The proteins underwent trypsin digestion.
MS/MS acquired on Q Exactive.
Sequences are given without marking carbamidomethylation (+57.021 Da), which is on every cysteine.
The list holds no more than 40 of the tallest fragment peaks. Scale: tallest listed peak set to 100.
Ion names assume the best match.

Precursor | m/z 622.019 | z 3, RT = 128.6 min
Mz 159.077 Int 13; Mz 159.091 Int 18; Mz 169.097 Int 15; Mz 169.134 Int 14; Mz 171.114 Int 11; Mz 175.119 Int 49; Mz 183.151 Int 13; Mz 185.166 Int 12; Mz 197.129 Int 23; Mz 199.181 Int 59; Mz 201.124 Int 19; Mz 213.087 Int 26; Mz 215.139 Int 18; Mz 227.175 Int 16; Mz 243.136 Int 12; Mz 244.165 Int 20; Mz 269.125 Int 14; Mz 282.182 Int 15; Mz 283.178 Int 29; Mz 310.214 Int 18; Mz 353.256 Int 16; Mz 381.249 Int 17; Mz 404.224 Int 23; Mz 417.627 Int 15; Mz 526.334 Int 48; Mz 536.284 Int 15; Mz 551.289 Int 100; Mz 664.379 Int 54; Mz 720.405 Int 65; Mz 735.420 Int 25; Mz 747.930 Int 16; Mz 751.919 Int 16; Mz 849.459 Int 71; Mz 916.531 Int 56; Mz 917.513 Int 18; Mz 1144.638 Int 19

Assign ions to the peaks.
169.097 b2; 169.134 VP-CO internal; 175.119 y1; 197.129 VP internal; 269.125 PNG internal; 282.182 b3; 310.214 PLV internal; 353.256 a4; 381.249 b4; 404.224 y3; 536.284 PNGAPV internal; 551.289 y4; 664.379 y5; 720.405 b8; 735.420 y6; 849.459 y7; 916.531 b10; 1144.638 y10

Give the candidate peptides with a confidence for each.
APLVPNGAPVVNALFTQR - very high, 99%